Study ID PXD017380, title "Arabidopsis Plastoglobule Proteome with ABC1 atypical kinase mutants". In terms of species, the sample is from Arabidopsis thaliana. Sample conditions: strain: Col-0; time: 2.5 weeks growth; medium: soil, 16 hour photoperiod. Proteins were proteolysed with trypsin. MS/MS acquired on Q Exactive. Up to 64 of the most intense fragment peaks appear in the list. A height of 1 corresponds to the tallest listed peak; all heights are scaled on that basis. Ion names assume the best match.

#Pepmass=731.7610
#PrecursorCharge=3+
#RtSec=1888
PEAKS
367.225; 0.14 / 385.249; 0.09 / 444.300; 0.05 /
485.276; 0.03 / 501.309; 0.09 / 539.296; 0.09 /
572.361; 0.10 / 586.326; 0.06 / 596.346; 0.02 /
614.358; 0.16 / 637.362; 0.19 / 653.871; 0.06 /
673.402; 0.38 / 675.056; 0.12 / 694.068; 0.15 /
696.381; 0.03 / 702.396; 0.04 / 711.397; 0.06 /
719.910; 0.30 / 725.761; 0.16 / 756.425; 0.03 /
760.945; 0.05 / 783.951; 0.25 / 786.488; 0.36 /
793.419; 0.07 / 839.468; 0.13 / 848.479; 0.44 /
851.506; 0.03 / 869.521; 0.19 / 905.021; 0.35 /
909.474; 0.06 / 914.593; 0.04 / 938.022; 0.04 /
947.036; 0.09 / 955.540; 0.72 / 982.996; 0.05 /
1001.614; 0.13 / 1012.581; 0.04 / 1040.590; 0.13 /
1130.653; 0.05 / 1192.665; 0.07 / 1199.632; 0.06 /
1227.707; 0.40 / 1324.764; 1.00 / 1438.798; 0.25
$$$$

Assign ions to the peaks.
b4 (385.249), y4 (444.300), IEKN internal (485.276), y9^2 (501.309), y5 (572.361), y11^2 (614.358), y17^3 (637.362), y12-18^2 (653.871), y6 (673.402), y18^3 (675.056), y19^3 (694.068), y13-17^2 (711.397), y13^2 (719.910), prec-18^3 (725.761), b14^2 (760.945), y14^2 (783.951), y7 (786.488), y15-18^2 (839.468), y15^2 (848.479), b8-18 (851.506), b8 (869.521), y16^2 (905.021), y8 (914.593), y17-17^2 (947.036), y17^2 (955.540), y9 (1001.614), y19^2 (1040.590), y10 (1130.653), b11 (1192.665), y11 (1227.707), y12 (1324.764), y13 (1438.798)

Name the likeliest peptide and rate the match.
LGITIEKNPPESKLTQLGVR
Estimated probability: 0.99
Alternatives: none close